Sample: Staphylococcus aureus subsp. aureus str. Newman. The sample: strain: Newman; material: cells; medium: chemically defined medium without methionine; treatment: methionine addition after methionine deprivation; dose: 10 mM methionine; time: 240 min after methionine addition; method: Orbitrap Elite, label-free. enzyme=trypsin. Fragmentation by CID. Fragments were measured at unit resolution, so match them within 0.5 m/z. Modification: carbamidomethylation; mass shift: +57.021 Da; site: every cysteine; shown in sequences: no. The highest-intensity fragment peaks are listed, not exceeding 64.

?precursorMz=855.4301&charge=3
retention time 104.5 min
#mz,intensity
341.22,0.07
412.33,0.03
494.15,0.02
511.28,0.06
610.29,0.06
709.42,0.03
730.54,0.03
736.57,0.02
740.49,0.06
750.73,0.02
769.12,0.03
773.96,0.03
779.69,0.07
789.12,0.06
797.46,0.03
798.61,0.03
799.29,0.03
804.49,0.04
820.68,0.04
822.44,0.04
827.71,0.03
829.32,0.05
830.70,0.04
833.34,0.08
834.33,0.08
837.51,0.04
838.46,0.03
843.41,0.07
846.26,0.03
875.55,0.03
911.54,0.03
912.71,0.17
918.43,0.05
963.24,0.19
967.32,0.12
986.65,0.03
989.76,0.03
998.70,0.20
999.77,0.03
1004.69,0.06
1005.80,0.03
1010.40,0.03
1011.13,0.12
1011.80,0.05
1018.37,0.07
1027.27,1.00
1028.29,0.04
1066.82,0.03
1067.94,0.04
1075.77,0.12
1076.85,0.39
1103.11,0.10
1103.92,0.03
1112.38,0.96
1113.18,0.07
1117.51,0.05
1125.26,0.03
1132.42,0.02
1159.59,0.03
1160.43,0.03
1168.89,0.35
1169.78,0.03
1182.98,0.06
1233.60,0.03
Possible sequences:
1) NLIAVGATPLAMTDCLN(+0.98)YGSPEKK (confidence 0.65)
Peak annotations: 912.71: y16^2, 963.24: y17^2, 998.70: y18^2, 1027.27: y19^2, 1076.85: y20^2, 1112.38: y21^2, 1168.89: y22^2, 341.22: b3, 412.33: b4, 511.28: b5, 740.49: b8, 837.51: b9